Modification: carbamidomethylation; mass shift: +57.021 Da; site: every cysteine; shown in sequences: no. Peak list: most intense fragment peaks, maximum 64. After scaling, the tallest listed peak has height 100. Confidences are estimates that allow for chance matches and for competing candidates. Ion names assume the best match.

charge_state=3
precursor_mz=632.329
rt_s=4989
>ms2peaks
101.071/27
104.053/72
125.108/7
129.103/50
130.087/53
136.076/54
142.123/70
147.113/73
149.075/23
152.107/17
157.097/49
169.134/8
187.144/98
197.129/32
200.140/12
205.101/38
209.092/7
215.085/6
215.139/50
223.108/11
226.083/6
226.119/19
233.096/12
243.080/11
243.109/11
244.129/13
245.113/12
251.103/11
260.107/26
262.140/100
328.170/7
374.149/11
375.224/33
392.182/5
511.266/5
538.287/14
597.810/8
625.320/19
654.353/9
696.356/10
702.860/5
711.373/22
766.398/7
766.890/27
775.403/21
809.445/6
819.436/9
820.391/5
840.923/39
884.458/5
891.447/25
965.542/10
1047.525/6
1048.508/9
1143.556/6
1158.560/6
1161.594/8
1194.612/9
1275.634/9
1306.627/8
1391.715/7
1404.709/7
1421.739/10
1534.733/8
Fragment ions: y1 at 147.113, y2 at 262.140, y3 at 375.224, y4 at 538.287, y5 at 625.320, y6 at 696.356, y7 at 809.445, y8 at 965.542, y10 at 1194.612, y10++ at 597.810, y11++ at 654.353, y12 at 1421.739, y12++ at 711.373, y13++ at 775.403, y14++ at 840.923, y15++ at 891.447, b2 at 215.139, y1-H2O at 129.103, y1-NH3 at 130.087, y2-H2O at 244.129, y2-NH3 at 245.113, y12-NH3 at 1404.709, y12-NH3++ at 702.860, y13-H2O++ at 766.398, y13-NH3++ at 766.890, b2-H2O at 197.129, b3-H2O at 328.170, a2 at 187.144, int TM-CO at 205.101, int TM-H2O at 215.085, int SY-CO at 223.108, int TM at 233.096, int QN at 243.109, int SY at 251.103, int MQ at 260.107, int MQN at 374.149, int YLD at 392.182, Imm-Q at 101.071, Imm-M at 104.053, Imm-Y at 136.076
Leading candidate: ITMQNLNDRLASYLDK, probability 0.65 / LTMQNLNDRLASYLDK, probability 0.30
The sequence fits with Ile and with Leu.
Neutral mass: 1893.965 Da

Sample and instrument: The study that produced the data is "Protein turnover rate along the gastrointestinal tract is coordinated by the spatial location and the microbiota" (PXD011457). The sample derives from Mus musculus. Sample details: fraction: SAX fraction pH 3. Digestion protease: trypsin. Dissociation method: HCD.